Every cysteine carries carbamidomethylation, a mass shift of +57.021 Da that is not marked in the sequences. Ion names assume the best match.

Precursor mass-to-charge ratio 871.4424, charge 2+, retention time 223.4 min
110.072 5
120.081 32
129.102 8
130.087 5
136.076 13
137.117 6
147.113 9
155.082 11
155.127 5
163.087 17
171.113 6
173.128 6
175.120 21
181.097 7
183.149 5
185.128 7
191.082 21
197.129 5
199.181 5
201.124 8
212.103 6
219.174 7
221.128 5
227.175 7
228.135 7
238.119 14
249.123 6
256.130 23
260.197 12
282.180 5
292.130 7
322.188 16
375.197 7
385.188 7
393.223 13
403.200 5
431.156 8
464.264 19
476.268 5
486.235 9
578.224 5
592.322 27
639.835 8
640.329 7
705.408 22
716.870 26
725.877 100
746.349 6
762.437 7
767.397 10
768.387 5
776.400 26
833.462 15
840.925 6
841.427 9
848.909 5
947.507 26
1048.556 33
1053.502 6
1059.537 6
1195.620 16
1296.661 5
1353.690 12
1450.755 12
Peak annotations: y13^2 at 725.877 | y9 at 1048.556 | imm F at 120.081 | y5 at 592.322 | y14^2 at 776.400 | y8 at 947.507 | y13-H2O^2 at 716.870 | int(TPG) at 256.130 | y6 at 705.408 | y1 at 175.120 | b1 at 191.082 | y4 at 464.264 | a1 at 163.087 | y10 at 1195.620 | y2 at 322.188 | y7 at 833.462 | int(TPG-H2O) at 238.119 | y3 at 393.223 | y13 at 1450.755 | y12 at 1353.690 | int(PG) at 155.082 | y14-H2O^2 at 767.397 | y11-H2O^2 at 639.835 | y11-NH3^2 at 640.329 | b2 at 292.130 | int(TF) at 249.123 | int(TF-CO) at 221.128 | y11 at 1296.661 | int(PGTF) at 403.200
Proposed sequence: (+43.01)-FTPGTFTNQIQAAFR
How sure: 0.99
Runners-up: n/a
Modified residues: carbamylation on the N-terminus | Molecular formula: C79H116N22O23 | Explained intensity: 70% | Bonds covered: 14 of 14 | Precursor neutral mass: 1740.870 Da | Order not shown by the fragments: none

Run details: Species of origin: Homo sapiens. Experimental condition: material: formalin-fixed paraffin-embedded tumor tissue; clinical group: diffuse large B-cell lymphoma; mixed: patient tumor and super-SILAC cell line standard; extract: tryptic peptides, strong anion exchange fractionation. Protease used: trypsin. Peptide fragmentation: HCD.